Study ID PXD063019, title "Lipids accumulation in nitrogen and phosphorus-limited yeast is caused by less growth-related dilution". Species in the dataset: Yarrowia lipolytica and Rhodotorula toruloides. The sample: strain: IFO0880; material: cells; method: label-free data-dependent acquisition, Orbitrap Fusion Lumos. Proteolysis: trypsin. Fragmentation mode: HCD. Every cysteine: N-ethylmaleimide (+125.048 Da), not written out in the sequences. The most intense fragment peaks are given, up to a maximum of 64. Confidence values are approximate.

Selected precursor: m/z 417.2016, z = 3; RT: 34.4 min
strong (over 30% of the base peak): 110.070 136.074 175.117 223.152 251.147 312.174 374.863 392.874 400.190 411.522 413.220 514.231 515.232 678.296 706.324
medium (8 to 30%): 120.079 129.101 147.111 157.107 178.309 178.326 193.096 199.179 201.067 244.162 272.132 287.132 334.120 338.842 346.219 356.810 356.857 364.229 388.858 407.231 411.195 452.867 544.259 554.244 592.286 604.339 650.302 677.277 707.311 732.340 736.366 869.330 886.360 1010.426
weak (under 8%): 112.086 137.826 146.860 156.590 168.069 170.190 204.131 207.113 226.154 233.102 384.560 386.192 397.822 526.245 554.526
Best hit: HLLCNMTHR, 99%
PTMs: only the fixed ones
Molecular formula: C52H84N18O14S2
Backbone bonds with an ion: 7 of 8
Measured neutral mass: 1248.583 Da
Order not shown by the fragments: H1-L2
Interpreted peaks: Imm-H (110.070), Imm-R-NH3 (112.086), y2 2+ (156.590), y1-H2O (157.107), y1 (175.117), y3 2+ (207.113), a2 (223.152), b2 (251.147), y2 (312.174), b3-H2O (346.219), b3 (364.229), prec-H2O 3+ (411.195), prec-NH3 3+ (411.522), y3 (413.220), y4-H2O (526.245), y4 (544.259), b4 (592.286), b5 (706.324), y6-NH3 (869.330), y6 (886.360)